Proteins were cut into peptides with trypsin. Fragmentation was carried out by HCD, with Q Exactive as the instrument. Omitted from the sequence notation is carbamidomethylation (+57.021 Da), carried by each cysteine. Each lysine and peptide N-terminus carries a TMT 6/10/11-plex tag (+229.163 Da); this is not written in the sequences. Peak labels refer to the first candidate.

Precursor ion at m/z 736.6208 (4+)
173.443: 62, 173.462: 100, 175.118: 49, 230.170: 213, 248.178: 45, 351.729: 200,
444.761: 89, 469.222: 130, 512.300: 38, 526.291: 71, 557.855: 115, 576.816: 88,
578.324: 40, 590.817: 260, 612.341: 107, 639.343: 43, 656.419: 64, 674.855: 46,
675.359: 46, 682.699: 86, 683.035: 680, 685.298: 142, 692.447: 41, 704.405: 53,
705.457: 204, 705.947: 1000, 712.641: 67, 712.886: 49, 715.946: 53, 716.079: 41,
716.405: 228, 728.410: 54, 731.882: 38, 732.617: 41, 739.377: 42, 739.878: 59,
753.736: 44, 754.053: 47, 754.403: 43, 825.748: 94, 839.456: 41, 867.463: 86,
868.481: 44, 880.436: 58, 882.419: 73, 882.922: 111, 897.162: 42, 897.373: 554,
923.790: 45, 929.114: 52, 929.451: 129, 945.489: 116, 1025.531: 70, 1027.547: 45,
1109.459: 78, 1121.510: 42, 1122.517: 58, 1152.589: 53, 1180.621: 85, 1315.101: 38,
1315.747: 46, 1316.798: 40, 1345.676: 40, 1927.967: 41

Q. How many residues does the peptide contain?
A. Its length is 19 residues.

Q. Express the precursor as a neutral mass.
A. With 1.00728 as the proton mass, (m/z − 1.00728) × 4 = 2942.454 Da.

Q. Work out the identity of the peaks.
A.
175.118  y1
469.222  y3
685.298  y5
897.373  y7
1109.459  y9
882.419  y13++
1121.510  y17++
351.729  b2++
444.761  b4++
526.291  b5++
1180.621  b6
590.817  b6++
639.343  b7++
674.855  b8++
739.377  b9++
612.341  b10+++
683.035  b12+++
753.736  b14+++
825.748  b16+++
923.790  b18+++
230.170  whole tag
675.359  b8++ iso1
739.878  b9++ iso1
882.922  y13++ iso1

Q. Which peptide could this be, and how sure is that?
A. KDGEYEPAEKPDPDTDYMR, probability 99%